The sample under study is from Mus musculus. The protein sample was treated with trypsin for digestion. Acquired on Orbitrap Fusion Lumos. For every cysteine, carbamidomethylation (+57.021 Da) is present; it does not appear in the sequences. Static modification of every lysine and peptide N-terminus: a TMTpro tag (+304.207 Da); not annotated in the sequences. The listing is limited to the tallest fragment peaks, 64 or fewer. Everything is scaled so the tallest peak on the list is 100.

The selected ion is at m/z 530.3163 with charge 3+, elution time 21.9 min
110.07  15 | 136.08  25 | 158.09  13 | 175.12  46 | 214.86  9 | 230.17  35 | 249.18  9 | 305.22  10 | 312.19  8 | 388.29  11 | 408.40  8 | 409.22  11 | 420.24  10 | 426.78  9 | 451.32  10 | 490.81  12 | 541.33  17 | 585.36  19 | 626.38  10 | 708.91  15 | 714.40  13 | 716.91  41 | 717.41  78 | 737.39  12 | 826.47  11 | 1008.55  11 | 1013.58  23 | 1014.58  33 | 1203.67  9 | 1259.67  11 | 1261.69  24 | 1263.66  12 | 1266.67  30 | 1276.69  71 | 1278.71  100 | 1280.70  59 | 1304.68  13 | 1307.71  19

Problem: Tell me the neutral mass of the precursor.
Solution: The value is 1587.927 Da, the product of (m/z − 1.00728) and 3.

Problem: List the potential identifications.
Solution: DKQTVAYR, secure

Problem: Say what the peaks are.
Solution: 136.08 -> immonium Y; 158.09 -> y1-NH3; 175.12 -> y1; 305.22 -> whole tag; 409.22 -> y3; 420.24 -> b1; 426.78 -> b2^2; 490.81 -> b3^2; 541.33 -> b4^2; 585.36 -> y7^2; 626.38 -> b6^2; 737.39 -> y6

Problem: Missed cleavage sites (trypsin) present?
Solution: 1, C-terminal to K2.